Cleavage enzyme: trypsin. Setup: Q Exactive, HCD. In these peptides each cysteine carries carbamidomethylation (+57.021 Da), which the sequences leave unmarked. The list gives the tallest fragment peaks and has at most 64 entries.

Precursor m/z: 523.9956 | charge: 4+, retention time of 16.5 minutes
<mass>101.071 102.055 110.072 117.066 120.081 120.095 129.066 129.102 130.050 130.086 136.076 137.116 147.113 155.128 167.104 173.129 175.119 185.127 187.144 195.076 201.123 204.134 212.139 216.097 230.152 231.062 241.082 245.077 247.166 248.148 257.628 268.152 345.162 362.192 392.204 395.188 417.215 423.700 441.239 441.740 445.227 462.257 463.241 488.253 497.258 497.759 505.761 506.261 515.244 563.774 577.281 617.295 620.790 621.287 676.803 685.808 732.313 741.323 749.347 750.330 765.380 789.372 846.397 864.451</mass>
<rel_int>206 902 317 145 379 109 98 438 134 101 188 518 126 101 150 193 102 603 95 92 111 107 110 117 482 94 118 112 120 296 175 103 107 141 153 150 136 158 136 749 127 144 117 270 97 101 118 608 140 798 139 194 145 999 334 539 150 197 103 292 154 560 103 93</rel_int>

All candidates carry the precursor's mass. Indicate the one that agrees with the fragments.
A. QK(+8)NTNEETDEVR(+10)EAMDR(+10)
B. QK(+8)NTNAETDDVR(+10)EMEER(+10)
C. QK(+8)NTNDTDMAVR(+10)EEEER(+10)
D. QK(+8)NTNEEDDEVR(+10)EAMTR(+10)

D fits best.

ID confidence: 99%
Matched peaks: y10++ = 621.29, Imm-E = 102.06, y9++ = 563.77, y7++ = 441.74, y8++ = 506.26, y1 = 185.13, y11++ = 685.81, y11-H2O++ = 676.80, b2-NH3 = 248.15, y12++ = 750.33, y4 = 488.25, a1 = 101.07, y12-H2O++ = 741.32, y5 = 617.30, y6++ = 392.20, b4-H2O = 462.26, b3-NH3 = 362.19, b5-NH3 = 577.28, y3 = 417.22, b2-H2O = 247.17, NT internal = 216.10, b4-NH3 = 463.24, ED internal = 245.08, y8-H2O++ iso1 = 497.76, y8-H2O++ = 497.26, DD internal = 231.06